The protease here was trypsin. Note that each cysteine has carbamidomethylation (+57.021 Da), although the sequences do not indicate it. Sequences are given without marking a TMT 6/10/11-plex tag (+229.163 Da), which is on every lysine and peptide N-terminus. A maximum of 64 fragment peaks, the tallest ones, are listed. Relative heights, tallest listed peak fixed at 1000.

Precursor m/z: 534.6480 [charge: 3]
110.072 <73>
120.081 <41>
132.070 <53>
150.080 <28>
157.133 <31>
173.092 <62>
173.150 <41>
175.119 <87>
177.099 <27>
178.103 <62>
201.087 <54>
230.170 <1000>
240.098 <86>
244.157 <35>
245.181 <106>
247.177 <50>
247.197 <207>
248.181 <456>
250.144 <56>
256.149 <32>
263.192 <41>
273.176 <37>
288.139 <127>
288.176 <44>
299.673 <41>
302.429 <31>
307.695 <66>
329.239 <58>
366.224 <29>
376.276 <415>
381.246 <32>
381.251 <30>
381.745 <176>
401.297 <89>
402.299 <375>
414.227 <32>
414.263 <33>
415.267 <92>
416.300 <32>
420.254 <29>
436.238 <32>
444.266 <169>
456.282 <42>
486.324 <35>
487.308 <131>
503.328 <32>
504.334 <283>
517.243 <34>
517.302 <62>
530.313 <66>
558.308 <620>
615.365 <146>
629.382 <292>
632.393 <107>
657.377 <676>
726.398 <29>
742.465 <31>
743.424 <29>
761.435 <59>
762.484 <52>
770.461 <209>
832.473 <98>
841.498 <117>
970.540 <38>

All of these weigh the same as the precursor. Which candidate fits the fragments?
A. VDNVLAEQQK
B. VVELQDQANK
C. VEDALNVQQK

Answer: A
Matched fragment ions of the b and y series: 12 for A, 2 for B and 5 for C.

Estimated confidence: secure
Explained peaks: int(AE-CO) (173.092); int(AE) (201.087); intact tag (230.170); y2-NH3(2+) (244.157); b1 (329.239); y1 (376.276); b2 (444.266); y2-H2O (486.324); y2-NH3 (487.308); y2 (504.334); a3 (530.313); b3 (558.308); y3-NH3 (615.365); a4 (629.382); y3 (632.393); b4 (657.377); a5 (742.465); y4-H2O (743.424); y4 (761.435); b5 (770.461); y5 (832.473); b6 (841.498); b7 (970.540)